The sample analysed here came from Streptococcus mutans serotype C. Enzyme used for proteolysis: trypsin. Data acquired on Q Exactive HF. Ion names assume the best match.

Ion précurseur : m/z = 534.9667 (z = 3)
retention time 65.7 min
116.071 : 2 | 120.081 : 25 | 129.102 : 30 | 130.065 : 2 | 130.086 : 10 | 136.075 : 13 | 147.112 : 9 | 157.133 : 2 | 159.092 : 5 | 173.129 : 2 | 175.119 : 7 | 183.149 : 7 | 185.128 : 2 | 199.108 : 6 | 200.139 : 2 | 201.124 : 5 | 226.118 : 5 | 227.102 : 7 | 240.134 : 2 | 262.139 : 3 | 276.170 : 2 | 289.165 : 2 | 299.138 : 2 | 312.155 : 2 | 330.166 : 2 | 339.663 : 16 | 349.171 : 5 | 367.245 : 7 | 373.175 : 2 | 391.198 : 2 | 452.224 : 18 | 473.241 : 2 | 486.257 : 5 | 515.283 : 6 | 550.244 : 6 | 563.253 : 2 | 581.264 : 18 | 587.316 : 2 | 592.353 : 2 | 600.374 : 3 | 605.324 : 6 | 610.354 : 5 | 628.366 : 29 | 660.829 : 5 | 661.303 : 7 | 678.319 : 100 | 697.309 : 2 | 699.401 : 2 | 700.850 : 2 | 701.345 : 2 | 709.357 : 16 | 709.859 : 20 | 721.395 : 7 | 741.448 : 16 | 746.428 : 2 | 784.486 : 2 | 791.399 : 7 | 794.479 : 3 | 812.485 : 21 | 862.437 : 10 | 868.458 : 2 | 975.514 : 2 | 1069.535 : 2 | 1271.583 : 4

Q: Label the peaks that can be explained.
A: {"175.119": "y1", "289.165": "y2", "452.224": "y3", "581.264": "y4", "678.319": "y5", "339.663": "y5 2+", "791.399": "y6", "862.437": "y7", "975.514": "y8", "200.139": "b2", "515.283": "b5", "628.366": "b6", "741.448": "b7", "812.485": "b8", "563.253": "y4-H2O", "199.108": "b4-NH3 2+", "610.354": "b6-H2O", "794.479": "b8-H2O", "600.374": "a6", "784.486": "a8", "157.133": "internal LA-CO", "185.128": "internal LA", "227.102": "internal PE", "312.155": "internal DTI-H2O", "330.166": "internal DTI", "136.075": "Imm-Y"}

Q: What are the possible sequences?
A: KAVDTILALPEYNR, 99%
Probable second peptide in the scan: FKDITLPIRPQEFSNSDK, 4+, precursor 534.53. Ions: y1 147.112, y2 262.139, b2 276.170, y3 349.171, b3 391.198, y5 550.244, b5 605.324, y6 697.309